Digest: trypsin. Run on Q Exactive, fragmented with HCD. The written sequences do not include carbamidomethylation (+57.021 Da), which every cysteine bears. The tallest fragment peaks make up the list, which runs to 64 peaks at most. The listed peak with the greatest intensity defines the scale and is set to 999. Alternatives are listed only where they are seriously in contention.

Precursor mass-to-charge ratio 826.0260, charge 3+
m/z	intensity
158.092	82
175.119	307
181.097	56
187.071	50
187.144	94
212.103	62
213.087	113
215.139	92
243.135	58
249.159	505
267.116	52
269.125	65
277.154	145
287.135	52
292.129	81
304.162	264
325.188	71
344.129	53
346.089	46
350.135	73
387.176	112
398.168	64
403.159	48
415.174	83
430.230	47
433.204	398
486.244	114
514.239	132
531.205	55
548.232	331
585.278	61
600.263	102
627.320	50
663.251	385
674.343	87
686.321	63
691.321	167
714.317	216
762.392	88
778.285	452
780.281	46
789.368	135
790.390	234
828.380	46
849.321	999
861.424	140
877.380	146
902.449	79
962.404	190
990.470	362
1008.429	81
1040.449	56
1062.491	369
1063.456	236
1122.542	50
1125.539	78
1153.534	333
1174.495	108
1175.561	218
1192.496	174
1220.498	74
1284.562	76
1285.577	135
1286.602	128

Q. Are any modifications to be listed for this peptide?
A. No reportable modification.

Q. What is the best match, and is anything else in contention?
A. YIYGGHVAEYMETLADDDEER
Conf.: very strong

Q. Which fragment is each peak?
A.
m/z 849.321: y7
m/z 249.159: a2
m/z 778.285: y6
m/z 433.204: y3
m/z 663.251: y5
m/z 990.470: b9
m/z 1153.534: b10
m/z 548.232: y4
m/z 175.119: y1
m/z 304.162: y2
m/z 1063.456: y9
m/z 790.390: b7
m/z 962.404: y8
m/z 1192.496: y10
m/z 691.321: b6
m/z 277.154: b2
m/z 861.424: b8
m/z 1174.495: y10-H2O
m/z 187.144: TL-CO internal
m/z 215.139: TL internal
m/z 762.392: a7
m/z 415.174: YGGH internal
m/z 158.092: y1-NH3
m/z 1125.539: a10
m/z 1284.562: b11
m/z 531.205: y4-NH3
m/z 287.135: y2-NH3
m/z 187.071: AD internal
m/z 346.089: DDD internal

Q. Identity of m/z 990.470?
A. The signal at m/z 990.470 corresponds to b9, namely the first 9 residues (YIYGGHVAE), charge 1+.